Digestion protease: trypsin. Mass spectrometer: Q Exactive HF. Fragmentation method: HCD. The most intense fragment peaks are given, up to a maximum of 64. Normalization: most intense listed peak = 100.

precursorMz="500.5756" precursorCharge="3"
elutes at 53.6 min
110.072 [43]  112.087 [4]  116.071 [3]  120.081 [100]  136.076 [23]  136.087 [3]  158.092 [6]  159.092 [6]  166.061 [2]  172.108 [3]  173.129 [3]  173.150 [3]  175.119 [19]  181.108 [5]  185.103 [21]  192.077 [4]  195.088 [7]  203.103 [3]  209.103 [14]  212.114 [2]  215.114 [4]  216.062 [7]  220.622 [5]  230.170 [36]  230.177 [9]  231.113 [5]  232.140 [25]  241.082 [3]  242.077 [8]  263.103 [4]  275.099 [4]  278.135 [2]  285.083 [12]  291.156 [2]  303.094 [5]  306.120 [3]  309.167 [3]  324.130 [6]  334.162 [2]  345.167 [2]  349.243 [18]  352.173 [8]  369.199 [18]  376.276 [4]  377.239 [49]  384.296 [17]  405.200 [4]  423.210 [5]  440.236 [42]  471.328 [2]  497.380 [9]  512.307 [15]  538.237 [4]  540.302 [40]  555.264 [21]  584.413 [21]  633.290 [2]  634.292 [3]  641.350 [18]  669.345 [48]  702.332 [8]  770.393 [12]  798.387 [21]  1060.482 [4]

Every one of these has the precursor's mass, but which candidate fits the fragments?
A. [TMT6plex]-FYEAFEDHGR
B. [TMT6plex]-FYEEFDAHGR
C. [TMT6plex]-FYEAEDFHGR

B, which is [TMT6plex]-FYEEFDAHGR. b and y ions matched: 7 for A, 14 for B and 7 for C.

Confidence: 99%
Annotated peaks: immonium H 110.07; immonium R-NH3 112.09; immonium F 120.08; immonium Y 136.08; y1-NH3 158.09; y1 175.12; AH-CO internal 181.11; y3++ 185.10; HG internal 195.09; AH internal 209.10; y2-NH3 215.11; y4++ 220.62; cleaved tag 230.17; y2 232.14; FD internal 263.10; y5++ 278.14; DAH internal 324.13; a1 349.24; y3-NH3 352.17; y3 369.20; b1 377.24; y4-NH3 423.21; y4 440.24; a2 512.31; y5-NH3 538.24; b2 540.30; y5 555.26; a3 641.35; b3 669.35; y6 702.33; a4 770.39; b4 798.39; b6 1060.48